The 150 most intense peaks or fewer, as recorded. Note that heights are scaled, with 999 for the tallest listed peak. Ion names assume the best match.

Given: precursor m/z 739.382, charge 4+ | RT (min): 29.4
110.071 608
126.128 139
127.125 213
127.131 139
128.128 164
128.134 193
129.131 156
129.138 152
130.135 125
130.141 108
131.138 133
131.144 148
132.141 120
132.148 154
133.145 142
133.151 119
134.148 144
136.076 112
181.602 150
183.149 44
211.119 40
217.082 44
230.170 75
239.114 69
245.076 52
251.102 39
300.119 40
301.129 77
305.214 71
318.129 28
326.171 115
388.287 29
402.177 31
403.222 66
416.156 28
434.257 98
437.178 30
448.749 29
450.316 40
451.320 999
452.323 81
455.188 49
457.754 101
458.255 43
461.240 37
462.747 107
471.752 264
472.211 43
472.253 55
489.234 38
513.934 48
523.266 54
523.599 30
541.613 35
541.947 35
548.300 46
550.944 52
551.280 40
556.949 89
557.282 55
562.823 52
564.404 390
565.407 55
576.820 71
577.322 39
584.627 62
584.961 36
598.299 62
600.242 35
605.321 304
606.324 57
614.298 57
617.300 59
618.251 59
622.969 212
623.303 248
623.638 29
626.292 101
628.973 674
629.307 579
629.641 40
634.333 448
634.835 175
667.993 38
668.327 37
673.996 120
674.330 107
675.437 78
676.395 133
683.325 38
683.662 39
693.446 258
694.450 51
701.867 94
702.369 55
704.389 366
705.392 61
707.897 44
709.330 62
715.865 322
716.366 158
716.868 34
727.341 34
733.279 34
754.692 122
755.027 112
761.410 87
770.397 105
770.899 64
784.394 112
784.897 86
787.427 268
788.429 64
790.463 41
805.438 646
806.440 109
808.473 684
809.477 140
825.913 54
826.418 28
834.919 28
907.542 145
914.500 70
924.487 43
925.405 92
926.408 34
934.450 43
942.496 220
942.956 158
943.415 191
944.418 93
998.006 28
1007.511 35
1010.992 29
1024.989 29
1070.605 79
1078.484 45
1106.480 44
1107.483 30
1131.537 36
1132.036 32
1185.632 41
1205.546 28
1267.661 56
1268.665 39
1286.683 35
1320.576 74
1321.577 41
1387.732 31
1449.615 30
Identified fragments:
immonium H: 110.071
tag reporter: 126.128
tag reporter: 127.125
tag reporter: 127.131
tag reporter: 128.128
tag reporter: 128.134
tag reporter: 129.131
tag reporter: 129.138
tag reporter: 130.135
tag reporter: 130.141
tag reporter: 131.138
tag reporter: 131.144
tag reporter: 132.141
tag reporter: 132.148
tag reporter: 133.145
tag reporter: 133.151
tag reporter: 134.148
immonium Y: 136.076
int TH-28: 211.119
int TD: 217.082
int TH: 239.114
int DE: 245.076
int TTD-18: 300.119
int YH: 301.129
tag ion: 305.214
int TTD: 318.129
int PID: 326.171
int YHT: 402.177
int DYH: 416.156
b1: 434.257
y1: 451.320
y1 M+1: 452.323
int HTTD: 455.188
b6-18^2: 462.747
b6^2: 471.752
b6^2 M+1: 472.253
int PIDY: 489.234
b11^3: 523.266
b11^3 M+1: 523.599
b2: 548.300
b12^3: 556.949
b12^3 M+1: 557.282
y2: 564.404
y2 M+1: 565.407
b8^2: 576.820
b8^2 M+1: 577.322
b3: 605.321
b3 M+1: 606.324
int PIDYH: 626.292
b14^3: 628.973
b14^3 M+1: 629.307
b14^3 M+2: 629.641
b9^2: 634.333
b9^2 M+1: 634.835
y3-18: 675.437
a4: 676.395
b15^3: 683.325
b15^3 M+1: 683.662
y3: 693.446
y3 M+1: 694.450
b4: 704.389
b4 M+1: 705.392
b10^2: 715.865
b10^2 M+1: 716.366
b10^2 M+2: 716.868
int PIDYHT: 727.341
b17^3: 754.692
b17^3 M+1: 755.027
b11^2: 784.394
b11^2 M+1: 784.897
b5-18: 787.427
b5-18 M+1: 788.429
y4-18: 790.463
b5: 805.438
b5 M+1: 806.440
y4: 808.473
y4 M+1: 809.477
b12-18^2: 825.913
b12-18^2 M+1: 826.418
b12^2: 834.919
y5: 907.542
a6: 914.500
b6-18: 924.487
b14-17^2: 934.450
b6: 942.496
b14^2: 942.956
y14-18^2: 998.006
y6: 1070.605
b17^2: 1131.537
b17^2 M+1: 1132.036
y7: 1185.632
b9: 1267.661
b9 M+1: 1268.665
y8: 1286.683
y9: 1387.732
Suggested sequence: (tmtpro)-ENGVTHPIDYHTTDYVDEIK(tmtpro)
Assignment confidence: 99%
Modifications: a TMTpro tag on the N-terminus and a TMTpro tag on K20
Chemical formula: C119[13C]14H202N28[15N]4O43
Share of listed intensity explained: 80%
Bond coverage: 18 of 19
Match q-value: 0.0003
Protein's organism: Mus musculus

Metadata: The origin of the sample is Mus musculus. Experimental condition: multiplex: pooled TMTpro-16plex channels of mixed experimental conditions. The proteins had been digested by trypsin. Fragmentation was carried out by HCD, with Orbitrap Eclipse as the instrument.